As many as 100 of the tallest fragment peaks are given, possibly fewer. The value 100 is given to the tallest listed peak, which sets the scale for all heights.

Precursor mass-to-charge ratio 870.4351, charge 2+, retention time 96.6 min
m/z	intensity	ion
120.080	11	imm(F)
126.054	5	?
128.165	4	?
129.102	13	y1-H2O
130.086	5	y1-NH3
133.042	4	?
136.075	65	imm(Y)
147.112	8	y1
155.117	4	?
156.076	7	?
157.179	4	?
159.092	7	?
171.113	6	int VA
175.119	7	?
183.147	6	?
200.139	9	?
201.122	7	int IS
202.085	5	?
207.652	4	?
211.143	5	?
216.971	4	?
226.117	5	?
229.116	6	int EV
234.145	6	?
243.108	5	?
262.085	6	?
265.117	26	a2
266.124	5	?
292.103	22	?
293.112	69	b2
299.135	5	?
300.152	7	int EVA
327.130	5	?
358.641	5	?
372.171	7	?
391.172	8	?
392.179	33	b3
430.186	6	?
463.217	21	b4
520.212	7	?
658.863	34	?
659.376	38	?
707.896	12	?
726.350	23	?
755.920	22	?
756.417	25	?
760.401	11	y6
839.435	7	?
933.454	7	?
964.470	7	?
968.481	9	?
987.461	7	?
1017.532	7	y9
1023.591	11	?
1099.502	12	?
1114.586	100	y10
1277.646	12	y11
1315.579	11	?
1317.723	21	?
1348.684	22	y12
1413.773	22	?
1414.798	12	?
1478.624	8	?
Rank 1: YEVAYPSGISHFLEK - near certain
Chemical formula: C82H118N18O24
Matched intensity: 48%
Bonds covered: 7 of 14
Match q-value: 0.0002
Source protein: Mitochondrial-processing peptidase subunit alpha (MEDL_49388, A0A8S3U0A7)
Residues: 98-112
Neutral mass: 1738.856 Da
Order taken from the database: Y1-E2, S7-I9, S10-E14

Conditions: Sampled organism(s): Mytilus edulis. Recorded for this sample: material: digestive gland mitochondria; extract: phosphoprotein enrichment; treatment: normoxic control. Cleaved with trypsin. The data come from Q Exactive.